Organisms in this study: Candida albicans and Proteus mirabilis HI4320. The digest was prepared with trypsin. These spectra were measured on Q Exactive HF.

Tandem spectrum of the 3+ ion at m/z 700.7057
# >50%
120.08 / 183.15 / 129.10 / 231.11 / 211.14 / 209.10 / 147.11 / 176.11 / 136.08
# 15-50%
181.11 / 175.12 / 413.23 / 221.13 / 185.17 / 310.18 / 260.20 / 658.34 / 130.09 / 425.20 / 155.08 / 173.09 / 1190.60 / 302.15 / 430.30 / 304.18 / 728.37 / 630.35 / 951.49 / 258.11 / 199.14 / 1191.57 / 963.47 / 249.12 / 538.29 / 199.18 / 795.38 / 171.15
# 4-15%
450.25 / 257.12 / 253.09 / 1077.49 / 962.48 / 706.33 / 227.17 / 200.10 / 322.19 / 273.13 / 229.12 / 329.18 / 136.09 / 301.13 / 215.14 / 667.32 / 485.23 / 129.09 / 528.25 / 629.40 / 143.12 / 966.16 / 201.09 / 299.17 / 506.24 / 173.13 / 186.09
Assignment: HAIQAHHYDAVIDAQGLLK
Assignment confidence: strong, 90%
Modifications: none | Chemical formula: C94H146N28O27 | Calculated monoisotopic mass: 2099.0912 Da | Intensity explained: 29% | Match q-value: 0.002 | Measured neutral mass: 2099.095 Da | Stretches of unproven order: H1-A2, A5-H6, H7-D13, A14-L17
Fragment assignments: 147.11 is y1 | 260.20 is y2 | 629.40 is y6 | 209.10 is b2 | 322.19 is b3 | 450.25 is b4 | 658.34 is b6 | 129.10 is y1-H2O | 130.09 is y1-NH3 | 304.18 is b3-H2O | 181.11 is a2 | 630.35 is a6 | 257.12 is internal AQG | 136.08 is imm(Y)